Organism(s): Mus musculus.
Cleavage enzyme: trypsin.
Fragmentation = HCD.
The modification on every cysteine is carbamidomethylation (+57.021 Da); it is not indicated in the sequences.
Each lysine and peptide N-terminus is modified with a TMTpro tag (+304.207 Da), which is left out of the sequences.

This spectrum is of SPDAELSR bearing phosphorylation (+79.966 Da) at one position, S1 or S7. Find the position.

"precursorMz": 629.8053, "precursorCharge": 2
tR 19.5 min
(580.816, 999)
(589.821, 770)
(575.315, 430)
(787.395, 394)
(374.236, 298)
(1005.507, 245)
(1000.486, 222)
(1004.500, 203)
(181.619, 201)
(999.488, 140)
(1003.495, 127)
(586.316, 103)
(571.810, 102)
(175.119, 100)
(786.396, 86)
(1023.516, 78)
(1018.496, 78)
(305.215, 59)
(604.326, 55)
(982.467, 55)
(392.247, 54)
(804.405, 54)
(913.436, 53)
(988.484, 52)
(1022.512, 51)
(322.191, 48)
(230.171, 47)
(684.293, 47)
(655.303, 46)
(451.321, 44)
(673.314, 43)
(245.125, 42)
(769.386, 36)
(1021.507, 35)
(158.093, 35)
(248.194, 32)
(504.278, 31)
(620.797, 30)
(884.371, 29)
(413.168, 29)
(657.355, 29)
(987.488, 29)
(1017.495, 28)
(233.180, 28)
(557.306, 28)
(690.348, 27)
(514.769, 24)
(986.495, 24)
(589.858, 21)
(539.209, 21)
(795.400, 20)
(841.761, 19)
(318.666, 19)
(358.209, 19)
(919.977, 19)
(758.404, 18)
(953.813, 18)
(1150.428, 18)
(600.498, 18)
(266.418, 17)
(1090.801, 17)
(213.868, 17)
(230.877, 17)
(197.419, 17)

The assignment to S1 agrees with y5 at 575.315, b3 at 684.293 and y7 at 787.395, while the assignment to S7 does not. S1 is the modified position, so the peptide reads S(ph)PDAELSR.

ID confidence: 0.99
Peak annotations:
158.093  y1-NH3
175.119  y1
245.125  y2-NH3
305.215  intact tag
358.209  y3-NH3
413.168  internal PDAE
504.278  y4
557.306  y5-H2O
575.315  y5
580.816  parent-H3PO4++
586.316  b3-H3PO4
620.797  parent-H2O++
657.355  b4-H3PO4
673.314  y6-NH3
684.293  b3
690.348  y6
769.386  y7-H2O
786.396  b5-H3PO4
787.395  y7
884.371  b5